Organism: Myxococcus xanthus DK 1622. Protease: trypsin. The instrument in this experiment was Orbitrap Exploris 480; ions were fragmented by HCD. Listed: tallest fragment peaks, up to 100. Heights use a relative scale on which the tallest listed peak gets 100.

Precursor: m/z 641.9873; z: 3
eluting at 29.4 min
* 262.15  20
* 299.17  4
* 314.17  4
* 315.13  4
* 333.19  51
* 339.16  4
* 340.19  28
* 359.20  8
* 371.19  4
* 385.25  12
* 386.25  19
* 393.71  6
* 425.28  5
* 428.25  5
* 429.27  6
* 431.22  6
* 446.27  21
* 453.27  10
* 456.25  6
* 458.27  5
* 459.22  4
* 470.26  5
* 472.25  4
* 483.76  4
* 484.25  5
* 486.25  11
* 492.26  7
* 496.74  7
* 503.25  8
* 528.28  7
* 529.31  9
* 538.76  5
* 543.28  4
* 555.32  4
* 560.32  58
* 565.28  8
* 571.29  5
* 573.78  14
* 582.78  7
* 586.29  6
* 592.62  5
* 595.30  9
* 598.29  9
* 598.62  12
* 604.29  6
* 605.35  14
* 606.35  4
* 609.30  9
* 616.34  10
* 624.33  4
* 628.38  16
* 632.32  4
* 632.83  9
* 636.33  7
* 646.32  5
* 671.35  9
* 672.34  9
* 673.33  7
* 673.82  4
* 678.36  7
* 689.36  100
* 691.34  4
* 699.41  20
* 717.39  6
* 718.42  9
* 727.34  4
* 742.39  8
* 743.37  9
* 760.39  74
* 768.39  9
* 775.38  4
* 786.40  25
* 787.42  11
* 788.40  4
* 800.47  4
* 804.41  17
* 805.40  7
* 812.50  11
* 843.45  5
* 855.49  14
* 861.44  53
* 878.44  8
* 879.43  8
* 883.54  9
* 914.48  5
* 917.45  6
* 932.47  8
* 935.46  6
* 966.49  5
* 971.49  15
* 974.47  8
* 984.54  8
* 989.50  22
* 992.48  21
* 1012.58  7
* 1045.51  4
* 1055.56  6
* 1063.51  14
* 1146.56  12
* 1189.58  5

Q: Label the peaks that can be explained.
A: y2 262.15, NIA internal 299.17, AEN internal 315.13, y3 333.19, b3 340.19, a4 425.28, y8(2+) 431.22, y4 446.27, b4 453.27, y10-H2O(2+) 486.25, PEIY internal 503.25, y5 560.32, y12-H2O(2+) 595.30, y12(2+) 604.29, b5 616.34, y6-H2O 671.35, y6-NH3 672.34, y6 689.36, b6 717.39, y14-H2O(2+) 727.34, y7-H2O 742.39, y7-NH3 743.37, y7 760.39, b7-H2O 786.40, b7 804.41, y8 861.44, y9-H2O 914.48, b8-H2O 917.45, y9 932.47, b8 935.46, y10-H2O 971.49, b9-H2O 974.47, y10 989.50, b9 992.48, b10-H2O 1045.51, b10 1063.51, b11-H2O 1146.56, y12-H2O 1189.58

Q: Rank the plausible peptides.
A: LPEIYTSMGATAENIASR, high, 99%

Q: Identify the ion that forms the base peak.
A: The m/z 689.36 peak is y6, meaning the last 6 residues (ENIASR), charge 1+.